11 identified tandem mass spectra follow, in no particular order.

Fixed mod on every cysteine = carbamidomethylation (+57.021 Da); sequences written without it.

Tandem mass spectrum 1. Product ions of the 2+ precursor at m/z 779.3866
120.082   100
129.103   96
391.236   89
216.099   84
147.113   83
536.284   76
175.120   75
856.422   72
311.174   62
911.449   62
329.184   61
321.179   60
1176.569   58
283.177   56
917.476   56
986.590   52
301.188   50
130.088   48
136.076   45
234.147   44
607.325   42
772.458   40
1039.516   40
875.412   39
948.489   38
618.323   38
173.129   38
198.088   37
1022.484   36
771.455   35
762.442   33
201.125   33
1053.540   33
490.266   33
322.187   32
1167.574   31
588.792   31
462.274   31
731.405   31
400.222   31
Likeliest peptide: VGSFNGEEIYAPFK - 90%
Mods: none
Share of listed intensity explained: 27%
Matched peaks:
147.113,y1 +K
391.236,y3 +PF
462.274,y4 +A
1053.540,y9
1167.574,y10 +N
130.088,y1-17
129.103,a2
120.082,immonium F
136.076,immonium Y

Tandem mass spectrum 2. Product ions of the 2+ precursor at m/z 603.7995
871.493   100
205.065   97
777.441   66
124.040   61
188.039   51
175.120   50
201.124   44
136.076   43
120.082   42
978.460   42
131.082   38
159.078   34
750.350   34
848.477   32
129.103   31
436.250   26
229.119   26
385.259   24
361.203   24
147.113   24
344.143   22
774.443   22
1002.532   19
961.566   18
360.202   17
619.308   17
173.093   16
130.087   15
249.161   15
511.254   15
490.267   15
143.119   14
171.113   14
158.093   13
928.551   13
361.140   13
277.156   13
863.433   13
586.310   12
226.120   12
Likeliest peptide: GM[Oxidation]MPGIQDTLK - 90%
Mods: oxidation on M2
Share of listed intensity explained: 29%
Matched peaks:
147.113,y1 +K
774.443,y7
871.493,y8 +P
436.250,y8^2
1002.532,y9 +M
205.065,b2 +GM[Oxidation]
129.103,y1-18
130.087,y1-17
511.254,PGIQD internal

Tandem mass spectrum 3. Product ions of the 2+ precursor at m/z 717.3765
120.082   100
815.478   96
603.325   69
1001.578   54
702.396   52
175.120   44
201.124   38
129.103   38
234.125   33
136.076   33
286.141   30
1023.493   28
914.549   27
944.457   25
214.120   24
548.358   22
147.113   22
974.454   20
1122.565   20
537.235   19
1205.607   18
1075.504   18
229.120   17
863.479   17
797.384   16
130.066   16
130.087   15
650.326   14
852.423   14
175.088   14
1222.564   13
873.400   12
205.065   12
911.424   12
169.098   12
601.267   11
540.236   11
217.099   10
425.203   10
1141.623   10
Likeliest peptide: DLGM[Oxidation]SVLVSQVNR - 99%
Mods: oxidation on M4
Share of listed intensity explained: 45%
Protein's organism: Arabidopsis thaliana
Matched peaks:
175.120,y1 +R
603.325,y5
702.396,y6 +V
815.478,y7 +L
914.549,y8 +V
1001.578,y9 +S
229.120,b2 +DL
286.141,b3 +G
601.267,b6-18
201.124,a2
205.065,GM[Oxidation] internal
214.120,VN internal

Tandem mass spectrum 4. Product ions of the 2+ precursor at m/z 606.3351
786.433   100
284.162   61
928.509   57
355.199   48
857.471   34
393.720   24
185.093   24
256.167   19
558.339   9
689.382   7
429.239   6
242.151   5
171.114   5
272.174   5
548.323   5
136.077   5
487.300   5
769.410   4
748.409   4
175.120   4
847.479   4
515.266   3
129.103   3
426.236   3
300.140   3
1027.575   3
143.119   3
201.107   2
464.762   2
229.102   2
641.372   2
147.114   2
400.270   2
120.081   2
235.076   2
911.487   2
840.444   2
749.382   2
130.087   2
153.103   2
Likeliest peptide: [Acetyl]-AAVAAPMASKPR - 99%
Mods: acetylation on the N-terminus
Share of listed intensity explained: 93%
Protein's organism: Arabidopsis thaliana
Matched peaks:
175.120,y1 +R
272.174,y2 +P
400.270,y3 +K
487.300,y4 +S
558.339,y5 +A
689.382,y6 +M
786.433,y7 +P
393.720,y7^2
857.471,y8 +A
429.239,y8^2
928.509,y9 +A
464.762,y9^2
1027.575,y10 +V
185.093,b2 +[Acetyl]-AA
284.162,b3 +V
355.199,b4 +A
426.236,b5 +A
769.410,y7-17
840.444,y8-17
911.487,y9-17
256.167,a3
143.119,AV-28 internal
171.114,AV internal
201.107,PM-28 internal
229.102,PM internal
242.151,AVA internal
300.140,APM internal
515.266,PMASK internal

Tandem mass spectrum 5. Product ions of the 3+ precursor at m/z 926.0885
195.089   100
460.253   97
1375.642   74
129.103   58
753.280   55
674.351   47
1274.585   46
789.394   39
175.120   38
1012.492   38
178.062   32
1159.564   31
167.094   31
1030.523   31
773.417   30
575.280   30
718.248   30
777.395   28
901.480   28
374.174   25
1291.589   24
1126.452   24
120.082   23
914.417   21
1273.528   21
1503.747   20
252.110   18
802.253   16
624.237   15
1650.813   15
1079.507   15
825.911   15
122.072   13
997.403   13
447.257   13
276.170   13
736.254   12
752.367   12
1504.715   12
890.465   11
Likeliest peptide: GHGENEEPFEFKTDEEQVVDGLDR - 99%
Mods: none
Share of listed intensity explained: 76%
Matched peaks:
175.120,y1 +R
460.253,y4 +GLD
575.280,y5 +D
674.351,y6 +V
773.417,y7 +V
901.480,y8 +Q
1030.523,y9 +E
1159.564,y10 +E
1274.585,y11 +D
1375.642,y12 +T
1503.747,y13 +K
752.367,y13^2
1650.813,y14 +F
825.911,y14^2
1012.492,y17^2 +PFE
1291.589,y22^2
195.089,b2 +GH
252.110,b3 +G
624.237,b6 +ENE
753.280,b7 +E
997.403,b9 +PF
1126.452,b10 +E
1273.528,b11 +F
736.254,b7-17
167.094,a2
276.170,FK internal
374.174,EPF internal
120.082,immonium F

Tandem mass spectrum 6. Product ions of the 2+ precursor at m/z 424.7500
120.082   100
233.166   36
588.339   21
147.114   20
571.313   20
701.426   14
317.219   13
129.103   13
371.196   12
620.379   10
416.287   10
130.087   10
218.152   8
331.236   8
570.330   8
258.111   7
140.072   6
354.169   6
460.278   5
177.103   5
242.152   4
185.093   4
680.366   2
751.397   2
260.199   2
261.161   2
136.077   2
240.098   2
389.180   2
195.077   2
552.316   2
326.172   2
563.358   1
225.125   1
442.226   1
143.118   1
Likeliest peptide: FLQELAK - 99%
Mods: none
Share of listed intensity explained: 79%
Matched peaks:
147.114,y1 +K
218.152,y2 +A
331.236,y3 +L
460.278,y4 +E
588.339,y5 +Q
701.426,y6 +L
261.161,b2 +FL
129.103,y1-18
130.087,y1-17
570.330,y5-18
571.313,y5-17
233.166,a2
240.098,QE-18 internal
242.152,LQ internal
258.111,QE internal
371.196,LQE internal
120.082,immonium F

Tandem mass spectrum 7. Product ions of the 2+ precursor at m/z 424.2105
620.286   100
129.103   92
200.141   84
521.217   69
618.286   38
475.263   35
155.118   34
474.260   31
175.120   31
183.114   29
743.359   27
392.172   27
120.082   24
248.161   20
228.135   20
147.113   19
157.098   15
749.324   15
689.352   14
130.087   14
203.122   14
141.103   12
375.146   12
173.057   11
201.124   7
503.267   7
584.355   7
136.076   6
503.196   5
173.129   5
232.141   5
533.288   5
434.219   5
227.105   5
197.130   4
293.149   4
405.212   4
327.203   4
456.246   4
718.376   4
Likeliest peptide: NLVECGR - 99%
Mods: only the fixed ones
Share of listed intensity explained: 41%
Protein's organism: Arabidopsis thaliana
Matched peaks:
175.120,y1 +R
232.141,y2 +G
392.172,y3 +C
521.217,y4 +E
620.286,y5 +V
228.135,b2 +NL
327.203,b3 +V
456.246,b4 +E
375.146,y3-17
200.141,a2

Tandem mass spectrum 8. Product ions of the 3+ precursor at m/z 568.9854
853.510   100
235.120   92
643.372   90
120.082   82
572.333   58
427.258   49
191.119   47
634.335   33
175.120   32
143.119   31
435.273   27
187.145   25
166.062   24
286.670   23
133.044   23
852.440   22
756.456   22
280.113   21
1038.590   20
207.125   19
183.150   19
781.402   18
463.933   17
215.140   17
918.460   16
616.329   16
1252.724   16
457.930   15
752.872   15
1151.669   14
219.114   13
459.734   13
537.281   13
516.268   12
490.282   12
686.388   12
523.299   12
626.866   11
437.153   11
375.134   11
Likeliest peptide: AFPHTLGQPLAHFLR - 99%
Mods: none
Share of listed intensity explained: 75%
Matched peaks:
175.120,y1 +R
435.273,y3 +FL
572.333,y4 +H
286.670,y4^2
643.372,y5 +A
756.456,y6 +L
853.510,y7 +P
427.258,y7^2
1038.590,y9 +GQ
1151.669,y10 +L
1252.724,y11 +T
626.866,y11^2
463.933,y12^3 +H
219.114,b2 +AF
852.440,b8
686.388,y12-18^2
191.119,a2
187.145,TL-28 internal
207.125,PH-28 internal
215.140,TL internal
235.120,PH internal
634.335,PHTLGQ internal
120.082,immonium F

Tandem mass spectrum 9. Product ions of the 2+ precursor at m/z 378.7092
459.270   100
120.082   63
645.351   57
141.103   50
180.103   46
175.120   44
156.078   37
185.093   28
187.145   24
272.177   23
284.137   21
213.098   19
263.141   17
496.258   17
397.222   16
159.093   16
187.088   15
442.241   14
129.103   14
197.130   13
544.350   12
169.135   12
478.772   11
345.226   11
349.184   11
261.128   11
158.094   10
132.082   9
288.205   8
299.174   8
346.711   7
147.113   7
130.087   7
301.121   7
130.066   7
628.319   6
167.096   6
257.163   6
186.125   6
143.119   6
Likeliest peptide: LM[Oxidation]VLAGH - 90%
Mods: oxidation on M2
Share of listed intensity explained: 15%
Matched peaks:
156.078,y1 +H
213.098,y2 +G
284.137,y3 +A
397.222,y4 +L
261.128,b2 +LM[Oxidation]
197.130,b2-64
346.711,p-64^2

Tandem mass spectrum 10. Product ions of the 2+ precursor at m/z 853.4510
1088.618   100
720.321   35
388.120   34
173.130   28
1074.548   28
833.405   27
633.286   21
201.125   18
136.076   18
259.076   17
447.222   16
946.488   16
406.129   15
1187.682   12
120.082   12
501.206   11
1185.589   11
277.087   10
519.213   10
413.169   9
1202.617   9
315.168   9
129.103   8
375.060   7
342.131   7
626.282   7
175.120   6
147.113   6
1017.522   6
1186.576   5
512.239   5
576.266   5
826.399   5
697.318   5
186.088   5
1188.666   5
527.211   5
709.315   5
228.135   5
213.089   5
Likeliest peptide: EM[Oxidation]ELVPTTPFVSLAR - 90%
Mods: oxidation on M2
Share of listed intensity explained: 51%
Matched peaks:
175.120,y1 +R
1088.618,y10
1187.682,y11 +V
277.087,b2 +EM[Oxidation]
406.129,b3 +E
519.213,b4 +L
213.089,b2-64
259.076,b2-18
342.131,b3-64
388.120,b3-18
501.206,b4-18
697.318,b6-18
173.130,SL-28 internal
201.125,SL internal
120.082,immonium F

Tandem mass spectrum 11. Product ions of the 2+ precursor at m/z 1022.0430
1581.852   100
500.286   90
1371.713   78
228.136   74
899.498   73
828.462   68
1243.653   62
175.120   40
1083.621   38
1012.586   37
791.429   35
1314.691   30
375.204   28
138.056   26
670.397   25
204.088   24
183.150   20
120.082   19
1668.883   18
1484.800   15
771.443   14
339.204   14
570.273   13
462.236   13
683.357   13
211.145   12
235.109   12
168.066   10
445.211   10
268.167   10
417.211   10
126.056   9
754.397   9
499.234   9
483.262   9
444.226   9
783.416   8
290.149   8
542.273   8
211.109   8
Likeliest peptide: LNFSPLGACALAGTGLPIDR - 99%
Mods: only the fixed ones
Share of listed intensity explained: 89%
Matched peaks:
175.120,y1 +R
290.149,y2 +D
500.286,y4 +PI
670.397,y6 +GL
771.443,y7 +T
828.462,y8 +G
899.498,y9 +A
1012.586,y10 +L
1083.621,y11 +A
1243.653,y12 +C
1314.691,y13 +A
1371.713,y14 +G
1484.800,y15 +L
1581.852,y16 +P
791.429,y16^2
1668.883,y17 +S
228.136,b2 +LN
375.204,b3 +F
462.236,b4 +S
483.262,y4-17
211.109,b2-17
444.226,b4-18
445.211,b4-17
183.150,PL-28 internal
211.145,PL internal
235.109,FS internal
268.167,PLG internal
339.204,PLGA internal
499.234,PLGAC internal
570.273,PLGACA internal
120.082,immonium F

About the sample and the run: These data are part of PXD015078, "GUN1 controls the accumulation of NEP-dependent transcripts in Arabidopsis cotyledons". Taxon: Arabidopsis thaliana. Soluble protein extracts from 6-day-old seedlings grown on plates with or without the plastid translation inhibitor lincomycin were analysed by DDA proteomics to find chloroplast transit peptide fragments. Wild type and gun1 mutants were compared; the runs here are wild type (Col-0) only. Cleavage enzyme: trypsin. Analysis was carried out on Q Exactive.